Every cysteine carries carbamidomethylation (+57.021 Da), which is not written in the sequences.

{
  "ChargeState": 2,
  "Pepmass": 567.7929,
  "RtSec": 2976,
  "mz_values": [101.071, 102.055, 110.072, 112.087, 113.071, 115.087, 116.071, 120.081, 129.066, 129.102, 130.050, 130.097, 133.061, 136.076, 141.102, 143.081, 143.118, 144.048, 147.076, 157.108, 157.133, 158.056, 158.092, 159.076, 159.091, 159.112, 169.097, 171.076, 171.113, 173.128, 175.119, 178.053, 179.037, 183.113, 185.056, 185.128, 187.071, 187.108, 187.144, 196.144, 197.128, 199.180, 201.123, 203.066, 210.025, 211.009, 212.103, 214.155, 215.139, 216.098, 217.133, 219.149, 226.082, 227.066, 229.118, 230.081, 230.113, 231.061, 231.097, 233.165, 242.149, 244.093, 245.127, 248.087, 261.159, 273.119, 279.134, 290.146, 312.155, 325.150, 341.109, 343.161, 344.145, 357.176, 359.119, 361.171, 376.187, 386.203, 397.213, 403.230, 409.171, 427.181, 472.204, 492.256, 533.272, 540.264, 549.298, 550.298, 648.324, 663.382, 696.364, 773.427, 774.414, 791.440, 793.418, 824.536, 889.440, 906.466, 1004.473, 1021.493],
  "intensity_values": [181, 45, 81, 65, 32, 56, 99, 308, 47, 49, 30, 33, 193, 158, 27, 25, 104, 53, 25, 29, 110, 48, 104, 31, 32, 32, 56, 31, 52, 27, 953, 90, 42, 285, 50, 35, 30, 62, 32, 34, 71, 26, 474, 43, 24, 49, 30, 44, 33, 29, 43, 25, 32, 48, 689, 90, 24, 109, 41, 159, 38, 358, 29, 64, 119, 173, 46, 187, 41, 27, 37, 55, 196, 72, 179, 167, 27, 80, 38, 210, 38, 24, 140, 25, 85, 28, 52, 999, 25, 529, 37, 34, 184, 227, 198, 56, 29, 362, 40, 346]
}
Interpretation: LDDQIFIDR
Reliability: 0.99
Modified residues: none | Elemental formula: C50H79N13O17 | Theoretical neutral mass: 1133.5717 Da | Cleavages seen: 8 of 8 | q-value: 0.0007 | Source protein: DUF3102 domain-containing protein (Synpcc7942_1798, Q31M91) | Protein positions: 101-109 | Taxon: Synechococcus elongatus | Order taken from the database: none
Fragment annotation:
101.07,immonium Q
112.09,immonium R-NH3
120.08,immonium F
157.11,y1-H2O+
158.09,y1-NH3+
175.12,y1+
201.12,a2+
203.07,internal-DD-CO
214.16,internal-QI-CO
216.10,internal-DQ-CO
229.12,b2+
231.06,internal-DD
233.17,internal-IF-CO
242.15,internal-QI
244.09,internal-DQ
261.16,internal-IF
273.12,y2-NH3+
290.15,y2+
344.15,b3+
357.18,internal-DQI
359.12,internal-DDQ
376.19,internal-FID
386.20,y3-NH3+
403.23,y3+
472.20,b4+
533.27,y4-NH3+
550.30,y4+
663.38,y5+
773.43,y6-H2O+
774.41,y6-NH3+
791.44,y6+
889.44,y7-NH3+
906.47,y7+
1004.47,y8-NH3+
1021.49,y8+

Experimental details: Taxon: Synechococcus elongatus PCC 7942 = FACHB-805. Recorded for this sample: strain: PCC 7942; material: isolated thylakoid membranes; genotype: wild type; medium: BG11; treatment: growth light (40 µmol photons m-2 s-1); time: 14 days. Digested with trypsin. Source instrument: Q Exactive.